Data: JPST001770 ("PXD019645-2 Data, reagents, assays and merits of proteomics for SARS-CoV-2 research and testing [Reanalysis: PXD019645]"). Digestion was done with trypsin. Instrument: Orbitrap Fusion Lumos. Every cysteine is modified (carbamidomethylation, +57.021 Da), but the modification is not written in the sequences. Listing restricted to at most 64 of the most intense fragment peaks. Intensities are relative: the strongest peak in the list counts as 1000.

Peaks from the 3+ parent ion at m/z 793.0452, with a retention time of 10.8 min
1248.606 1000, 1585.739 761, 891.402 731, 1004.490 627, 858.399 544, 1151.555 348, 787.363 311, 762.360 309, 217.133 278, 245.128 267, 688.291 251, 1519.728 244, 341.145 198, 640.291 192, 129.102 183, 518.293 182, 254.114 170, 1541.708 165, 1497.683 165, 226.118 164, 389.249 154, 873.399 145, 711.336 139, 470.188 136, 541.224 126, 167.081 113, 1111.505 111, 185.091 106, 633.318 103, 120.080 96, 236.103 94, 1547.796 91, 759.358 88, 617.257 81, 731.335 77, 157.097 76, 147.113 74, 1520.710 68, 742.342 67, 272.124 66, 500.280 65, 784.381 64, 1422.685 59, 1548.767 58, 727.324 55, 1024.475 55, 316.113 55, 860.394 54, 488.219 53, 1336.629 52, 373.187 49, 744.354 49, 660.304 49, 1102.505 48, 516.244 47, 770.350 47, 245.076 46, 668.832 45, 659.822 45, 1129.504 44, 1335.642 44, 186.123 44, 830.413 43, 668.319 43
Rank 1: FPQDEAVAPSSPFLEEDEGGKK
ID confidence: 98%
Molecular formula: C105H157N25O38
Theoretical neutral mass: 2376.1121 Da
Share of listed intensity explained: 78%
Measured neutral mass: 2376.114 Da
Annotation: 147.113 y1, 389.249 y4, 518.293 y5, 633.318 y6, 762.360 y7, 891.402 y8, 1004.490 y9, 1151.555 y10, 1248.606 y11, 1335.642 y12, 668.319 y12²⁺, 1422.685 y13, 1519.728 y14, 245.128 b2, 373.187 b3, 488.219 b4, 617.257 b5, 688.291 b6, 787.363 b7, 858.399 b8, 1129.504 b11, 129.102 y1-H2O, 500.280 y5-H2O, 744.354 y7-H2O, 873.399 y8-H2O, 1024.475 b10-H2O, 1111.505 b11-H2O, 217.133 a2, 157.097 internal PS-CO, 167.081 internal PS-H2O, 185.091 internal PS, 186.123 internal GK, 226.118 internal PQ, 245.076 internal DE, 254.114 internal PSS-H2O, 272.124 internal PSS, 316.113 internal DEA, 341.145 internal PQD, 470.188 internal PQDE, 516.244 internal PSSPF, 541.224 internal PQDEA, 640.291 internal PQDEAV, 120.080 imm. F